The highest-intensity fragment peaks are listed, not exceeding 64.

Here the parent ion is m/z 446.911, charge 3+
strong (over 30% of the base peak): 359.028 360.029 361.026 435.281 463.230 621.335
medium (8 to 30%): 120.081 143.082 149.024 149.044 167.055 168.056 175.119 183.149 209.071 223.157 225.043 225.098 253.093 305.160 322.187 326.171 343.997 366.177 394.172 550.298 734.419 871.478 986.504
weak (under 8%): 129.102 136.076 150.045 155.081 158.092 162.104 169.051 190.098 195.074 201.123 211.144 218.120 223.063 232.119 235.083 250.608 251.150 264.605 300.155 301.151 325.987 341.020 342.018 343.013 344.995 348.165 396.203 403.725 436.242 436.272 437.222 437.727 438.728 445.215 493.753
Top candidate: AAPIDHIADIFR
Confidence: 0.60
Lower-ranked matches: AAPIDHLADLFR, probability 0.20; AAPIDHLADIFR, probability 0.20
The I/L forms fit the peaks equally well.
Annotation (top candidate): 120.081: Imm-F | 143.082: b2 | 158.092: y1-NH3 | 175.119: y1 | 300.155: int(IAD) | 305.160: y2-NH3 | 322.187: y2 | 326.171: int(PID) | 366.177: int(IDH) | 436.242: y7++ | 463.230: int(PIDH) | 493.753: y8++ | 550.298: y4 | 621.335: y5 | 734.419: y6 | 871.478: y7 | 986.504: y8

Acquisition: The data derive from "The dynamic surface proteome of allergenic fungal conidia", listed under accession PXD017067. The sample: organism: Alternaria alternata; material: resting conidia. Digestion was done with trypsin. Measurements were performed with Q Exactive as the instrument.